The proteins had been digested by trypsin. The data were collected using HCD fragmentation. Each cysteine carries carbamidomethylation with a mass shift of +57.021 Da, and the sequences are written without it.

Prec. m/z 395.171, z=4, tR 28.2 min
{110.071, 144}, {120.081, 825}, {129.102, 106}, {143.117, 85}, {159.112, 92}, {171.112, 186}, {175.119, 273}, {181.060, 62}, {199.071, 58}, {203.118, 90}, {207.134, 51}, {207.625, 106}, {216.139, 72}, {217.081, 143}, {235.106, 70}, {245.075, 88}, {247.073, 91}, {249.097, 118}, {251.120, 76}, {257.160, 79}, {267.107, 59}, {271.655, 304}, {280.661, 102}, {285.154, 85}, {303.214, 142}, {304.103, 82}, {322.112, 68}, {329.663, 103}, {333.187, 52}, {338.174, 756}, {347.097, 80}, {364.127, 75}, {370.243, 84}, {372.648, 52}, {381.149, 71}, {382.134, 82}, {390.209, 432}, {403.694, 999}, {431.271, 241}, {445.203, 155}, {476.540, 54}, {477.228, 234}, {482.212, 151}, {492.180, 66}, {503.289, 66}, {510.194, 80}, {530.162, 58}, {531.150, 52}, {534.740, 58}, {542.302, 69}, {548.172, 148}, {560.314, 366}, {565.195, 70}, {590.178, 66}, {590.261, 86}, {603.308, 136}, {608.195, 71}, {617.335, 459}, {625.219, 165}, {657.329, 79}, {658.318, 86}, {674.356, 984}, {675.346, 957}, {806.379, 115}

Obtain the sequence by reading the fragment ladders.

The 4+ precursor ion, m/z 395.171, has neutral mass 1576.655 Da.

In the y series, reading runs from the C-terminus and begins at water plus a proton (19.018):
y1 175.119: +156.101 = R
y2 303.214: +128.095 = K
y3 431.271: +128.057 = Q
y4 560.314: +129.043 = E
y5 675.346: +115.032 = D
y6 806.379: +131.033 = M
Final y -> MH+: 771.28 = a gap that this step does not resolve

b ladder as read from the N-terminus, with a proton (1.007) as the base:
b2 245.075: +244.068 = a gap, perhaps D + E
b3 382.134: +137.059 = H
b4 510.194: +128.060 = Q
b5 625.219: +115.025 = D

Given the precursor mass, the b ion at 625.219 and the y ion at 806.379 break bonds that are 147.07 apart: F

These singly charged ions give only part of the sequence: {244.068}HQDFMDEQKR.

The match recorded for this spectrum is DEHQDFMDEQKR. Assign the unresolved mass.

244.068: DE, 244.070 by calculation
Total: 1576.658 Da calculated, 1576.655 Da from the precursor.

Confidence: 0.99
Peak labels:
  175.12 y(1)
  303.21 y(2)
  431.27 y(3)
  216.14 y(3)^2
  560.31 y(4)
  280.66 y(4)^2
  675.35 y(5)
  338.17 y(5)^2
  806.38 y(6)
  403.69 y(6)^2
  477.23 y(7)^2
  534.74 y(8)^2
  445.20 y(10)^3
  245.08 b(2)
  382.13 b(3)
  510.19 b(4)
  625.22 b(5)
  207.63 y(3)-17^2
  542.30 y(4)-18
  271.66 y(4)-18^2
  657.33 y(5)-18
  658.32 y(5)-17
  329.66 y(5)-17^2
  590.26 y(9)-17^2
  364.13 b(3)-18
  492.18 b(4)-18
  608.20 b(5)-17
  565.20 b(9)-18^2
  217.08 a(2)
  247.07 MD internal
  249.10 EH-18 internal
  257.16 QK internal
  267.11 EH internal
  381.15 HQD internal
  110.07 H immonium
  120.08 F immonium